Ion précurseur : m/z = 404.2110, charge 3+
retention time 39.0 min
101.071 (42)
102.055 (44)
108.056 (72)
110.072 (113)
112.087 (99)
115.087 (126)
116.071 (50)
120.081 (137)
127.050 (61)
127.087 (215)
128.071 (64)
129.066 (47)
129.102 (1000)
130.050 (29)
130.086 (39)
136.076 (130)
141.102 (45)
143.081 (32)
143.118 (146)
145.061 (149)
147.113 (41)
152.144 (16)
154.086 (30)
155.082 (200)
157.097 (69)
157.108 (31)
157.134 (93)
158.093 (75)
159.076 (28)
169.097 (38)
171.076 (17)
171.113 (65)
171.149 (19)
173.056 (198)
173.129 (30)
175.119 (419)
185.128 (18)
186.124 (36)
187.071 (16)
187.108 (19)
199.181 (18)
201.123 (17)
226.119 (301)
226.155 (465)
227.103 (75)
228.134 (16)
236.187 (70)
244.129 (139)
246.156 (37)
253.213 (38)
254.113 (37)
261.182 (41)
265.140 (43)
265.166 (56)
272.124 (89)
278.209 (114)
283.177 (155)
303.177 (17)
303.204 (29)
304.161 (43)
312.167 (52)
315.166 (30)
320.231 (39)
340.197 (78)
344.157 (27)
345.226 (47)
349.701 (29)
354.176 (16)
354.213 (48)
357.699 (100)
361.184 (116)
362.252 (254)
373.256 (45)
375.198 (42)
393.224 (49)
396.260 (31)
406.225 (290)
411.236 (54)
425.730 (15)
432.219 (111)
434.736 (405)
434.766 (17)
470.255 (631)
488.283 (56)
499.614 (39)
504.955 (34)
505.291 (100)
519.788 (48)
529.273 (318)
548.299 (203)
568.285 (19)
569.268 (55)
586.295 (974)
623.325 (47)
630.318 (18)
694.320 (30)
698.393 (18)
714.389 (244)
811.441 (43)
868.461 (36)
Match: DGVAGPKGPAGER
Confidence in the match: 99%
Molecular formula: C50H83N17O18
Calculated mass: 1209.6102 Da
Mass error: +0.8 ppm
Protein's organism: Homo sapiens
Residues whose order the peaks leave open: none
Identified fragments: {"y1+": 175.119, "y2+": 304.161, "y3+": 361.184, "y4+": 432.219, "y5+": 529.273, "y5++": 265.140, "y6+": 586.295, "y7+": 714.389, "y7++": 357.699, "y8+": 811.441, "y8++": 406.225, "y9+": 868.461, "y9++": 434.736, "y10++": 470.255, "y11++": 519.788, "y12++": 548.299, "b2+": 173.056, "b3+": 272.124, "b10++": 425.730, "y1-H2O+": 157.108, "y1-NH3+": 158.093, "y3-NH3+": 344.157, "y6-H2O+": 568.285, "y6-NH3+": 569.268, "b3-H2O+": 254.113, "a2+": 145.061, "a3+": 244.129, "internal AG-CO": 101.071, "internal GP-CO": 127.087, "internal AG": 129.066, "internal GV-CO": 129.102, "internal PA-CO": 141.102, "internal VA-CO": 143.118, "internal GP": 155.082, "internal GV": 157.097, "internal GE-CO": 159.076, "internal PA": 169.097, "internal VA": 171.113, "internal KG": 186.124, "internal GE": 187.071, "internal AGP": 226.119, "internal PK": 226.155, "internal GVA": 228.134, "internal GPK": 283.177, "internal GPKG": 340.197, "internal AGPK": 354.213, "imm. E": 102.055, "imm. R-NH3": 112.087}

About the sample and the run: The sample was sourced from Homo sapiens. Conditions of this sample: method: Q Exactive, nanoUPLC C18, data-dependent MS/MS; material: archaeological dental calculus; extract: FASP tryptic peptides. Precursor fragmentation: HCD.